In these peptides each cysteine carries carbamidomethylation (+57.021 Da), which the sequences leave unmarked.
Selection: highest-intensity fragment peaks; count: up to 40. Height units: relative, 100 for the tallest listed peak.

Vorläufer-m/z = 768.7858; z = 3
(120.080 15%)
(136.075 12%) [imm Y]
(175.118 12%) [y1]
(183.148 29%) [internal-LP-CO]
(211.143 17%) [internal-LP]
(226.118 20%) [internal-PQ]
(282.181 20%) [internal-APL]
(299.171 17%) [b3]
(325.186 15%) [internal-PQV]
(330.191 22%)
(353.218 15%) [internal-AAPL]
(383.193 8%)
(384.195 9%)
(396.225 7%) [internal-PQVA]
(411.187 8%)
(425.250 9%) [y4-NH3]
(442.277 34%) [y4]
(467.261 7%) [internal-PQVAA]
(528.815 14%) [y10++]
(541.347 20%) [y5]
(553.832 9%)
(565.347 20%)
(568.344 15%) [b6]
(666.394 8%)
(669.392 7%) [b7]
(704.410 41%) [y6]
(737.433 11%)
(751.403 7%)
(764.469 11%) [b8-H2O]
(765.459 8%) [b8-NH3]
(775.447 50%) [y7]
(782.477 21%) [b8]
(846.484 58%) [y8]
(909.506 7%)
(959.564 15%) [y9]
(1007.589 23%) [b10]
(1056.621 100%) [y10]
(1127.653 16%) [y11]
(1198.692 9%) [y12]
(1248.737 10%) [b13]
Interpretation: LGQLGVTLPQVAAPLAAYVPAVR [99%]
Modified residues: none; Precursor error: -0.4 ppm; Cleavages seen: 15 of 22; Protein: Conserved protein (Rv3678c, I6YGW9); Residues: 7-29; Observed mass: 2303.336 Da; Residues the ladder does not order: L1-Q3, L4-V6, P9-Q10, P20-V22

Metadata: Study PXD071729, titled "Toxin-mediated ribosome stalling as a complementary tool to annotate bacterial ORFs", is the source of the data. Organism: Mycobacterium tuberculosis H37Rv. Enzyme used for proteolysis: trypsin. Data acquired on Orbitrap Eclipse.